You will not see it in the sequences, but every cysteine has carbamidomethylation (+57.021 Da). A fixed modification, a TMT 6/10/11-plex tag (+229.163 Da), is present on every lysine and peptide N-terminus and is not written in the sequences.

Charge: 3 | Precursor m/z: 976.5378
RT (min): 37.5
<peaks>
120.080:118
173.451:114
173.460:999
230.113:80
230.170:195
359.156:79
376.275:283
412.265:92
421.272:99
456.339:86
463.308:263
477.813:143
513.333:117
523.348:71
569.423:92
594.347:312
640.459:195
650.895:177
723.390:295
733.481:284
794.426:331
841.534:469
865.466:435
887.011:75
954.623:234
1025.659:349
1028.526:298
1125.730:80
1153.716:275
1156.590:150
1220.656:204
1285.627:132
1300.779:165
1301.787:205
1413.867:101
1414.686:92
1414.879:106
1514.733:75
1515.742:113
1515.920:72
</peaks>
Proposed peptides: {"ILLASNLAQFLTQEQYAAEMSK": 0.99}
Mods: only the fixed ones
Molecular formula: C126[13C]8H217N29[15N]2O39S
Measured neutral mass: 2926.592 Da
Peak identities: {"120.080": "imm. F", "230.113": "internal TQ", "230.170": "tag ion", "359.156": "internal TQE", "376.275": "y1", "456.339": "b2", "463.308": "y2", "569.423": "b3", "594.347": "y3", "640.459": "b4", "723.390": "y4", "794.426": "y5", "841.534": "b6", "865.466": "y6", "954.623": "b7", "1025.659": "b8", "1028.526": "y7", "1153.716": "b9", "1156.590": "y8", "1285.627": "y9", "1300.779": "b10", "1301.787": "b10 M+1", "1413.867": "b11", "1414.879": "b11 M+1", "1514.733": "y11", "1515.742": "y11 M+1"}

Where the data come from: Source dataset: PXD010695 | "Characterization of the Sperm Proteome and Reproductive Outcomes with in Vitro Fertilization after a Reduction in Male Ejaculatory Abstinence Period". Sample origin: Homo sapiens. Sample conditions: material: sperm from semen; clinical group: normal. The proteins were cleaved with trypsin. Precursors were fragmented using HCD; instrument: Orbitrap Fusion.